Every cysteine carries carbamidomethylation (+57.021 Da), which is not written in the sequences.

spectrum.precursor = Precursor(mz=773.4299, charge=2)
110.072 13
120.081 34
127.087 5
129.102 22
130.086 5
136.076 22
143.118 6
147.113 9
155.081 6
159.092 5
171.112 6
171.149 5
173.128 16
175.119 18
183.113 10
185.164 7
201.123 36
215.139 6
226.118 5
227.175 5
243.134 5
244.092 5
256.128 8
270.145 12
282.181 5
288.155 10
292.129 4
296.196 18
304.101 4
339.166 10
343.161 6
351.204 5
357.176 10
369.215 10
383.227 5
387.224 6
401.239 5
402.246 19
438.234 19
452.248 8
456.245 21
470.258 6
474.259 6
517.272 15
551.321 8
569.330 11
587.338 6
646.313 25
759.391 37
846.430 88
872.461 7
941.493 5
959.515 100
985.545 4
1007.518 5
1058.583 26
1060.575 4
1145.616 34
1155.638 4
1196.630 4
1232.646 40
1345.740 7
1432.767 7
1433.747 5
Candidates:
* ISLSSVLSIEDQVR [99%]
Backbone bonds with an ion: 12 of 13; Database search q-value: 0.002; Peptide ends: one end was not made by the enzyme; Residues the ladder does not order: Q12-V13
Ions assigned: 175.12 (y1); 402.25 (y3); 517.27 (y4); 646.31 (y5); 759.39 (y6); 846.43 (y7); 959.52 (y8); 1058.58 (y9); 1145.62 (y10); 1232.65 (y11); 1345.74 (y12); 1432.77 (y13); 201.12 (b2); 401.24 (b4); 587.34 (b6); 183.11 (b2-H2O); 296.20 (b3-H2O); 383.23 (b4-H2O); 470.26 (b5-H2O); 569.33 (b6-H2O); 173.13 (a2); 215.14 (int. IE-CO); 243.13 (int. IE); 244.09 (int. DQ); 270.15 (int. SLS-H2O); 288.16 (int. SLS); 343.16 (int. DQV); 387.22 (int. LSSV)

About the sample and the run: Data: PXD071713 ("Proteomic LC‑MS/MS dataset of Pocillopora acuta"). Sample: Pocillopora acuta. Sample details: material: whole larvae (pool of 10); time: stage 4 settler. The peptides result from digestion with trypsin. Instrument: Q Exactive HF, HCD.